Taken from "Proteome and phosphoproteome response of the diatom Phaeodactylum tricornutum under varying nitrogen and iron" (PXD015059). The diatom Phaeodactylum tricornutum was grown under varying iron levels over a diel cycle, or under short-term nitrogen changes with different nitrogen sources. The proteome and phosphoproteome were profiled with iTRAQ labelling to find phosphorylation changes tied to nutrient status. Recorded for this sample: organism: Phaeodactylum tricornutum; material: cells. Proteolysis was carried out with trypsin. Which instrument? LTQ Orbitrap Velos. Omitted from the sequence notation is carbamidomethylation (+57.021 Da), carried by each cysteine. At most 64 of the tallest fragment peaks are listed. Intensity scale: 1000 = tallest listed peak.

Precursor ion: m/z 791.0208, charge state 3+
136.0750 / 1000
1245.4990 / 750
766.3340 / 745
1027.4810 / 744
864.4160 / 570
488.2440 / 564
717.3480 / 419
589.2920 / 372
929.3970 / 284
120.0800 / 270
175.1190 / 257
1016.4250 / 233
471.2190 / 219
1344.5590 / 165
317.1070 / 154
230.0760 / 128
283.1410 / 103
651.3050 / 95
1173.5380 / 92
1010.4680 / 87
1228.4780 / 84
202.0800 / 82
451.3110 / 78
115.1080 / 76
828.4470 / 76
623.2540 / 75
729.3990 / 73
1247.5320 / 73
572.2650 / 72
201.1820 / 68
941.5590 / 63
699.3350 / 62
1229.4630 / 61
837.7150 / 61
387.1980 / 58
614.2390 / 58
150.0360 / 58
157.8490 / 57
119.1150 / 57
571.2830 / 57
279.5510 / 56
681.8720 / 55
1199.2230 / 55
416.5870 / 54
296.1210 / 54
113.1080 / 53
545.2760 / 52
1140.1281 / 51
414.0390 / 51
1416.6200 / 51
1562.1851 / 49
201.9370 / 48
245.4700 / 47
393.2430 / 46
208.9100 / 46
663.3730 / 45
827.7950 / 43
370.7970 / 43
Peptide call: RTETYDYSNDVYFQTPSER
Probability: 99%
PTMs: none; Chemical formula: C103H147N27O38; Matched intensity: 80%; Bond coverage: 12 of 18; Observed mass: 2370.041 Da
Ion assignments:
136.0750 / 1000 (imm(Y))
1245.4990 / 750 (b(10))
766.3340 / 745 (b(6))
1027.4810 / 744 (y(8))
864.4160 / 570 (y(7))
488.2440 / 564 (b(4))
717.3480 / 419 (y(6))
589.2920 / 372 (y(5))
929.3970 / 284 (b(7))
120.0800 / 270 (imm(F))
175.1190 / 257 (y(1))
1016.4250 / 233 (b(8))
471.2190 / 219 (b(4)-NH3)
1344.5590 / 165 (b(11))
317.1070 / 154 (SND internal)
230.0760 / 128 (ND internal)
283.1410 / 103 (?)
651.3050 / 95 (b(5))
1173.5380 / 92 (?)
1010.4680 / 87 (y(8)-NH3)
1228.4780 / 84 (b(10)-NH3)
202.0800 / 82 (SN internal)
451.3110 / 78 (?)
115.1080 / 76 (?)
828.4470 / 76 (?)
623.2540 / 75 (b(10)++)
729.3990 / 73 (?)
1247.5320 / 73 (?)
572.2650 / 72 (y(5)-NH3)
201.1820 / 68 (?)
941.5590 / 63 (?)
699.3350 / 62 (y(6)-H2O)
1229.4630 / 61 (?)
837.7150 / 61 (?)
387.1980 / 58 (b(3))
614.2390 / 58 (b(10)-H2O++)
150.0360 / 58 (?)
157.8490 / 57 (?)
119.1150 / 57 (?)
571.2830 / 57 (y(5)-H2O)
279.5510 / 56 (?)
681.8720 / 55 (?)
1199.2230 / 55 (?)
416.5870 / 54 (?)
296.1210 / 54 (?)
113.1080 / 53 (?)
545.2760 / 52 (?)
1140.1281 / 51 (?)
414.0390 / 51 (?)
1416.6200 / 51 (?)
1562.1851 / 49 (?)
201.9370 / 48 (?)
245.4700 / 47 (?)
393.2430 / 46 (?)
208.9100 / 46 (?)
663.3730 / 45 (?)
827.7950 / 43 (?)
370.7970 / 43 (?)